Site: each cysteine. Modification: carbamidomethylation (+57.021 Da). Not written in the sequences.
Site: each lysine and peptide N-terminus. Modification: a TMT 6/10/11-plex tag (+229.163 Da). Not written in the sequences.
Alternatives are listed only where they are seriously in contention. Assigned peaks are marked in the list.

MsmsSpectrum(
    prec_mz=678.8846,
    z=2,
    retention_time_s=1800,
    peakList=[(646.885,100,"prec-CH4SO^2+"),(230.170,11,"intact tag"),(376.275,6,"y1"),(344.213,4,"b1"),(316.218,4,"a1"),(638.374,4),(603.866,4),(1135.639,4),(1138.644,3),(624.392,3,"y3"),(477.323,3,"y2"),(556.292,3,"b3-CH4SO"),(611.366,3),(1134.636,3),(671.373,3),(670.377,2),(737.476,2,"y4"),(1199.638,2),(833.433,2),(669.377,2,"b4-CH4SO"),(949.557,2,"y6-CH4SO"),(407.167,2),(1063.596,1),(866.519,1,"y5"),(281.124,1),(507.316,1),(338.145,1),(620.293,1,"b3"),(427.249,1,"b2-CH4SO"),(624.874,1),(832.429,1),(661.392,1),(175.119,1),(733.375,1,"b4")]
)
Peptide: NM[Oxidation]ELFTK (confidence 0.99)
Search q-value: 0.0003; Observed mass: 1355.755 Da

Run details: Sampled organism(s): Oceanidesulfovibrio marinus. The proteins were cleaved with trypsin. Instrument: Q Exactive Plus, HCD.